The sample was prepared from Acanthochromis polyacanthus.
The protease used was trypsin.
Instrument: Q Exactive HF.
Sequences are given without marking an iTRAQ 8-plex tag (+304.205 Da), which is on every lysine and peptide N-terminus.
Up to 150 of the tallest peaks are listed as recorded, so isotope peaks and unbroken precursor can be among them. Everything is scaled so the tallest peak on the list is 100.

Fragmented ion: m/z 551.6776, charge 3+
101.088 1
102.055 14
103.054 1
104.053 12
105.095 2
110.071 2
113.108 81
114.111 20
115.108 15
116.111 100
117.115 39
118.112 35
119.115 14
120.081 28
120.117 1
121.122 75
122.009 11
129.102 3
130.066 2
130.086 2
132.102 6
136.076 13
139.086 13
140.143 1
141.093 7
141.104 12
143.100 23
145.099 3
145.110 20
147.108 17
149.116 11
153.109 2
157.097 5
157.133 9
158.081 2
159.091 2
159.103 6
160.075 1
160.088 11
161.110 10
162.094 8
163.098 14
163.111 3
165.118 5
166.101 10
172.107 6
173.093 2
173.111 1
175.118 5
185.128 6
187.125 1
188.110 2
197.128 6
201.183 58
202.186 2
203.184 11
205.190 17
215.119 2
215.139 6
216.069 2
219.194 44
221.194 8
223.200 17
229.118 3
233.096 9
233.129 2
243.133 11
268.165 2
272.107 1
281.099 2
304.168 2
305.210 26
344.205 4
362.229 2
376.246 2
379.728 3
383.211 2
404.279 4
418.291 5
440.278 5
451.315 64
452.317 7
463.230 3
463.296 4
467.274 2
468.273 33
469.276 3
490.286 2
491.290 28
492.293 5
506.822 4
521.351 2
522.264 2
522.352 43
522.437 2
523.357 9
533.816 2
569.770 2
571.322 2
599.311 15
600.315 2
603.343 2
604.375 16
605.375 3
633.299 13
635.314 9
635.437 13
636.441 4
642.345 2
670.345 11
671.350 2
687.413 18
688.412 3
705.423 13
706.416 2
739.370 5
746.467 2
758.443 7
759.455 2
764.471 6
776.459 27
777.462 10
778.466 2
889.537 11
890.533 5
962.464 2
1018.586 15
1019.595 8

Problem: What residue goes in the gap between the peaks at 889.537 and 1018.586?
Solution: A difference of 129.049 is observed; it matches glutamate (E), residue mass 129.043.

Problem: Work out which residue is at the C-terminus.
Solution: Lysine (K).

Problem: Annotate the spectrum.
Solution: y1 +K 451.315, y2 +A 522.352, y3 +L 635.437, y4 +E 764.471, b1 +W 491.290, b2 +I 604.375, b3 +T 705.423, b4 +A 776.459, b5 +L 889.537, b6 +E 1018.586, y4-H2O 746.467, b3-H2O 687.413, b4-H2O 758.443, a1 463.296, imm(E) 102.055, imm(W) 159.091, intact tag 305.210, tag reporter 113.108, tag reporter 114.111, tag reporter 115.108, tag reporter 116.111, tag reporter 117.115, tag reporter 118.112, tag reporter 119.115, tag reporter 120.117, tag reporter 121.122, y1 iso1 452.317, b1 iso1 492.293, y2 iso1 523.357, b2 iso1 605.375, y3 iso1 636.441, b3-H2O iso1 688.412, b4 iso1 777.462, b4 iso2 778.466, b5 iso1 890.533, b6 iso1 1019.595

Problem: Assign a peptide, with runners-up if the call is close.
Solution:
- WITALELAK - 99%

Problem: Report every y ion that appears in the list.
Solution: y1, y2, y3 and y4.